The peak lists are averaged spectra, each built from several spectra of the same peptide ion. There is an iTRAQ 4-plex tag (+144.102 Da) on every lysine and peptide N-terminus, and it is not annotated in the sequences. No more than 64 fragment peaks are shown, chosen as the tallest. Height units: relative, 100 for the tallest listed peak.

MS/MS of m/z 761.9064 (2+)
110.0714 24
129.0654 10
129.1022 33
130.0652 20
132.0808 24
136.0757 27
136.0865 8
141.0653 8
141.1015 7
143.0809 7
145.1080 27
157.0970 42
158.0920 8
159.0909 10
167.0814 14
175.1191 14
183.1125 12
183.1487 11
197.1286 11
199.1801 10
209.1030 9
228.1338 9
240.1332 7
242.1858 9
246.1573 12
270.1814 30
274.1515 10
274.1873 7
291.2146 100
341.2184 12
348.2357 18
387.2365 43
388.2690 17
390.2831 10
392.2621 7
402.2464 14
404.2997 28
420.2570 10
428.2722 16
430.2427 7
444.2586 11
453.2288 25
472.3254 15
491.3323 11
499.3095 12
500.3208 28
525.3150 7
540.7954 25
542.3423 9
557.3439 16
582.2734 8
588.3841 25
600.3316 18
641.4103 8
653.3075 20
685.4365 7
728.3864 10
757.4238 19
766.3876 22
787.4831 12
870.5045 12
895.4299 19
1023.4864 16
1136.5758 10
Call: ELLQELAEFMR
Confidence: 99%
Runners-up: none
Molecular formula: C65[13C]3H111N16[15N]O20S | Calculated mass: 1521.7983 Da | Bond coverage: 9 of 10
Fragment annotation: {"175.12": "y1 +R", "453.23": "y3 +FM", "582.27": "y4 +E", "653.31": "y5 +A", "766.39": "y6 +L", "895.43": "y7 +E", "1023.49": "y8 +Q", "1136.58": "y9 +L", "274.15": "b1 +E", "387.24": "b2 +L", "500.32": "b3 +L", "757.42": "b5 +QE", "870.50": "b6 +L", "158.09": "y1-NH3", "246.16": "a1", "472.33": "a3", "145.11": "intact tag"}

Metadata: The sample was sourced from Plasmodium falciparum. Method used for fragmentation: HCD.